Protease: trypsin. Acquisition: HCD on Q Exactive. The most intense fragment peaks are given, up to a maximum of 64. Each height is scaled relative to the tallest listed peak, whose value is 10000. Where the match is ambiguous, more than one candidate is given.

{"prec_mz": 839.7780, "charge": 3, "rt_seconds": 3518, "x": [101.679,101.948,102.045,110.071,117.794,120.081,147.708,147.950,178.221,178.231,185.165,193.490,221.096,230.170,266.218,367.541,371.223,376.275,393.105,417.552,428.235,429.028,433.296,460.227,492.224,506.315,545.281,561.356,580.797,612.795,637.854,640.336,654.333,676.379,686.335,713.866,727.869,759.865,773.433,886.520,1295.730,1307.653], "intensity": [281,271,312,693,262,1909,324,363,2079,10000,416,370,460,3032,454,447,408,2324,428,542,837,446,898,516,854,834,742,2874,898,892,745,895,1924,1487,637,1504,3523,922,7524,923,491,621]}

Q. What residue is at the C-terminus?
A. It is lysine (K).

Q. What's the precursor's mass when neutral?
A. Mass (neutral) 2516.312 Da, computed as (m/z − 1.00728) × 3.

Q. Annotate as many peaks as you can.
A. y1 +K[TMT6plex] at 376.275, y2 +G at 433.296, y3 +Q at 561.356, y4 +D at 676.379, y5 +P at 773.433, y6 +L at 886.520, b9++ at 612.795, b10++ +F at 686.335, b11++ +F at 759.865, b2-CH4SO at 428.235, b10-CH4SO at 1307.653, immonium F at 120.081, tag ion at 230.170

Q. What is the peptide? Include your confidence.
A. {"[TMT6plex]-M[Oxidation]DYRGDAVAFFILPDQGK[TMT6plex]": "almost certain"}

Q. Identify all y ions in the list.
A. y1, y2, y3, y4, y5 and y6.

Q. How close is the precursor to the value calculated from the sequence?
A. Theoretical m/z 839.7786; mass error -0.7 ppm.

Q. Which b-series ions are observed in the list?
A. b9, b10 and b11.